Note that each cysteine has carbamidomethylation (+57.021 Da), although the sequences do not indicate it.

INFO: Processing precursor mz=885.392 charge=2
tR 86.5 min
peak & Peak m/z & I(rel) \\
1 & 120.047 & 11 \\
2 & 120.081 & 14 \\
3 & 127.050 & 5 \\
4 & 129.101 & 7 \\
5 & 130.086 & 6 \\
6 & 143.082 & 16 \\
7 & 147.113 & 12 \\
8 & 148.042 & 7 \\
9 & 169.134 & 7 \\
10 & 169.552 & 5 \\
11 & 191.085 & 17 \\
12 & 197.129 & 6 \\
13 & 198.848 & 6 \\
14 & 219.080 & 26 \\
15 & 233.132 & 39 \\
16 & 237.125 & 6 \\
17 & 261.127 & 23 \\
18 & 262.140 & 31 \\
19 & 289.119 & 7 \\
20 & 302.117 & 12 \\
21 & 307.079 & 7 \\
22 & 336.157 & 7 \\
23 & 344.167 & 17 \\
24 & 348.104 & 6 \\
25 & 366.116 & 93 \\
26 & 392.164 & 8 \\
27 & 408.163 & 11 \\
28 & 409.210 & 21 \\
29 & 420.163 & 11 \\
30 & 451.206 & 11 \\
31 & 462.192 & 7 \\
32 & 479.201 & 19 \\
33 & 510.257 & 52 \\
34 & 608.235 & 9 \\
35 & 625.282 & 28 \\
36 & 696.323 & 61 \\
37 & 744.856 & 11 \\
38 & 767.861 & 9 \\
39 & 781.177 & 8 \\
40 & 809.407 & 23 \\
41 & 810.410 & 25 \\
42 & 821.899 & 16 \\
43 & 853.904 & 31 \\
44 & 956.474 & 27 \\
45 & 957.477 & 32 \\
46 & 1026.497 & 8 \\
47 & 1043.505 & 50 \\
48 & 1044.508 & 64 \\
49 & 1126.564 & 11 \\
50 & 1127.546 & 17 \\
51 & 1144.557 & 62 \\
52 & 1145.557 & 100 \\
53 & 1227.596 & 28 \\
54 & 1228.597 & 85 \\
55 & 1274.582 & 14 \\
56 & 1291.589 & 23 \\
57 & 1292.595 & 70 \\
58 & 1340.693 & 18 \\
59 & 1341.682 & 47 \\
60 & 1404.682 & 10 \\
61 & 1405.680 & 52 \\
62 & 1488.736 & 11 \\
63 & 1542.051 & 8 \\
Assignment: SMM[Oxidation]IM[Oxidation]TSFIADTFDK
Certainty: 98%
Modifications: oxidation on M3 and oxidation on M5
Molecular formula: C76H120N16O26S3
Explained intensity: 55%
Identified fragments: b3 (366.116); y9 isotope (1044.508); y10 (1144.557); y6 (696.323); y4 (510.257); y9 (1043.505); internal-M[Oxidation]I-CO (233.132); y8 isotope (957.477); y2 (262.140); y5 (625.282); y11-CH4SO (1227.596); y8 (956.474); b2 (219.080); internal-M[Oxidation]I (261.127); y11 (1291.589); y7 (809.407); y3 (409.210); b4 (479.201); a2 (191.085); F immonium (120.081); y1 (147.113); b3-CH4SO (302.117); a4 (451.206); internal-M[Oxidation]IM[Oxidation] (408.163); y12 (1404.682); y1-H2O (129.101); internal-TSF (336.157); b3-H2O (348.104); y1-NH3 (130.086)

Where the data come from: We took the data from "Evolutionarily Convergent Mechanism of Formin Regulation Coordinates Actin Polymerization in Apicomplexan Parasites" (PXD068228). Sample origin: Toxoplasma gondii ME49. Sample conditions: strain: ME49; extract: in-gel tryptic digest. Proteolysis was carried out with trypsin. Acquisition was done on Orbitrap Eclipse.